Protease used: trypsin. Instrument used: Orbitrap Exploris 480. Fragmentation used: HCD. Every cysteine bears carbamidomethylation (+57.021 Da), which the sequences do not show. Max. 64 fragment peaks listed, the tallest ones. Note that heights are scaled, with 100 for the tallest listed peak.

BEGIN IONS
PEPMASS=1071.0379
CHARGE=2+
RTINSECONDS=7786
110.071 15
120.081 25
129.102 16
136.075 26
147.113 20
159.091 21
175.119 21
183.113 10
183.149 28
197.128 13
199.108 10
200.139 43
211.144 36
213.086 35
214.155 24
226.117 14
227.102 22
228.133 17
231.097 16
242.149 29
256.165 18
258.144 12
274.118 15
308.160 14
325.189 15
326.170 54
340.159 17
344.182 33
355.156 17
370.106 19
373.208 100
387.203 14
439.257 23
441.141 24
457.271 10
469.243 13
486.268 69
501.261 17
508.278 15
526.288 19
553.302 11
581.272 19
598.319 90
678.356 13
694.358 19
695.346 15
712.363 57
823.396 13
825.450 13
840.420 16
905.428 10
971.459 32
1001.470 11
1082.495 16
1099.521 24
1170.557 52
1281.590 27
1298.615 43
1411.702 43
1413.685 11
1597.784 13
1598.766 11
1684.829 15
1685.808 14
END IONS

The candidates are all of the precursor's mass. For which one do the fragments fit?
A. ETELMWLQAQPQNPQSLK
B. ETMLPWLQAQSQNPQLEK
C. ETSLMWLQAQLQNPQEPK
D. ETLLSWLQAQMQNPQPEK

Choose D, ETLLSWLQAQMQNPQPEK.

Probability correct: 99%
Assigned peaks:
* 147.113 = y1
* 373.208 = y3
* 501.261 = y4
* 598.319 = y5
* 712.363 = y6
* 840.420 = y7
* 971.459 = y8
* 1099.521 = y9
* 1170.557 = y10
* 1298.615 = y11
* 1411.702 = y12
* 1597.784 = y13
* 231.097 = b2
* 344.182 = b3
* 457.271 = b4
* 129.102 = y1-H2O
* 258.144 = y2-H2O
* 694.358 = y6-H2O
* 823.396 = y7-NH3
* 1082.495 = y9-NH3
* 1281.590 = y11-NH3
* 213.086 = b2-H2O
* 326.170 = b3-H2O
* 439.257 = b4-H2O
* 526.288 = b5-H2O
* 825.450 = b7-H2O
* 199.108 = int. PE-CO
* 214.155 = int. LQ-CO
* 226.117 = int. PQ
* 227.102 = int. PE
* 242.149 = int. LQ
* 274.118 = int. SW
* 340.159 = int. QNP
* 387.203 = int. LSW
* 159.091 = Imm-W